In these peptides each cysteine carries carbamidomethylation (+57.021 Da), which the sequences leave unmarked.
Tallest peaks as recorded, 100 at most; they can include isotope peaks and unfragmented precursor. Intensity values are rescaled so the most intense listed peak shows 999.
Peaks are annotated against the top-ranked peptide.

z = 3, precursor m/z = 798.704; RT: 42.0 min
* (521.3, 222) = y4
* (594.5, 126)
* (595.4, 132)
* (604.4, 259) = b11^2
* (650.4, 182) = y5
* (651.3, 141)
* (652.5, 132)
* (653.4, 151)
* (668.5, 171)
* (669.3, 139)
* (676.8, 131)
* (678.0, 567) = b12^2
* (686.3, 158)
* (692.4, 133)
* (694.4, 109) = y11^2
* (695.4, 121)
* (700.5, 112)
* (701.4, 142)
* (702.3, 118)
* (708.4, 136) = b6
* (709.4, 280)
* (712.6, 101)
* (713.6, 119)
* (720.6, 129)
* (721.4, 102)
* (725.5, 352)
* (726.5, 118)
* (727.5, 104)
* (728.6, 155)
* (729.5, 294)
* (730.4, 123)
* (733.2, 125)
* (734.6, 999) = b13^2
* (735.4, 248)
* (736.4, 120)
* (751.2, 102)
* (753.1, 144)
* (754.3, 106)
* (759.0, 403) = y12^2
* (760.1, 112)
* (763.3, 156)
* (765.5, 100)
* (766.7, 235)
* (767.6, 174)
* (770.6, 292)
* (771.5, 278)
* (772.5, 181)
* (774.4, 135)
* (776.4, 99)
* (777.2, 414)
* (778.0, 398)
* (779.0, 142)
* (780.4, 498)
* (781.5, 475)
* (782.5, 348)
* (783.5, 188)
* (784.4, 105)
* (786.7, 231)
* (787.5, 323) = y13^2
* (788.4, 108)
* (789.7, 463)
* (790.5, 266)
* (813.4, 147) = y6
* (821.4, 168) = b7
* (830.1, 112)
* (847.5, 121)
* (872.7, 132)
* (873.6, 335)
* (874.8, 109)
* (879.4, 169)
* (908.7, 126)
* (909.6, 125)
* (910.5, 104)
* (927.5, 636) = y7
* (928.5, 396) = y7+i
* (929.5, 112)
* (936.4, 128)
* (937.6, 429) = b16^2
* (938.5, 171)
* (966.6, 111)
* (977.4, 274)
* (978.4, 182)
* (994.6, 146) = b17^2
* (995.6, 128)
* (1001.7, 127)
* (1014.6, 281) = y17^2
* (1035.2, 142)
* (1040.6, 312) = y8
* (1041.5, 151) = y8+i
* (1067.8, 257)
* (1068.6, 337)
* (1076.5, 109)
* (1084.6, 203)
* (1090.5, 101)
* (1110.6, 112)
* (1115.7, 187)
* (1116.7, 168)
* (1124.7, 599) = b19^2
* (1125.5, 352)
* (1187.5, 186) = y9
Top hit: HQTPPM(ox)IGEEAM(ox)INYENFLK - 0.90
Formula: C105H160N26O34S2
Theoretical neutral mass: 2393.1032 Da
Intensity explained: 31%
Backbone bonds with an ion: 13 of 19
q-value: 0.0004
Measured neutral mass: 2393.090 Da
Stretches of unproven order: H1-T3, P4-M6, E10-A11, F18-L19

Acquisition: Recorded for this sample: run type: standard; material: synthetic tryptic peptide pool. The measurements used Orbitrap Fusion ETD as the mass spectrometer and CID for fragmentation. Low-resolution MS/MS; allow 0.5 m/z on fragment masses. Source: synthetic peptides.